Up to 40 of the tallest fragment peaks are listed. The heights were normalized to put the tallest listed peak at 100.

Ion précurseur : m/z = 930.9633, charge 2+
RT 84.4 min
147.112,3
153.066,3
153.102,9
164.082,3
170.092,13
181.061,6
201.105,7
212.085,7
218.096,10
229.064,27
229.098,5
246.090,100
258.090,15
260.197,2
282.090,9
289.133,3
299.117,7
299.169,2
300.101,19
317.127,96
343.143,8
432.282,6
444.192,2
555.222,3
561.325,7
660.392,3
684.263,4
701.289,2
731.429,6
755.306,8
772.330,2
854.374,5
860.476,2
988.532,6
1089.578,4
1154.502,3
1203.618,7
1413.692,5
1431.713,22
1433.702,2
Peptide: NMALPMNTGAEAVETAIK 80%; else NMALPMNTGAEAVETALK 15%
The I/L forms fit the peaks equally well.
Precursor neutral mass: 1859.912 Da
Peak assignments, taking the likeliest candidate:
147.112: y1 +K
260.197: y2 +I
432.282: y4 +TA
561.325: y5 +E
660.392: y6 +V
731.429: y7 +A
860.476: y8 +E
988.532: y10 +GA
1089.578: y11 +T
1203.618: y12 +N
1431.713: y14 +PM
246.090: b2 +NM
317.127: b3 +A
1413.692: y14-H2O
229.064: b2-NH3
299.117: b3-H2O
300.101: b3-NH3
218.096: a2
289.133: a3
201.105: internal PM-CO
229.098: internal PM
343.143: internal PMN
444.192: internal PMNT

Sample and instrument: Taxonomy: Priestia megaterium NBRC 15308 = ATCC 14581. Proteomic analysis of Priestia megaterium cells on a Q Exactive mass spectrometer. Conditions of this sample: strain: NBRC 15308 (ATCC 14581). Proteolytic enzyme: trypsin. Acquired on Q Exactive.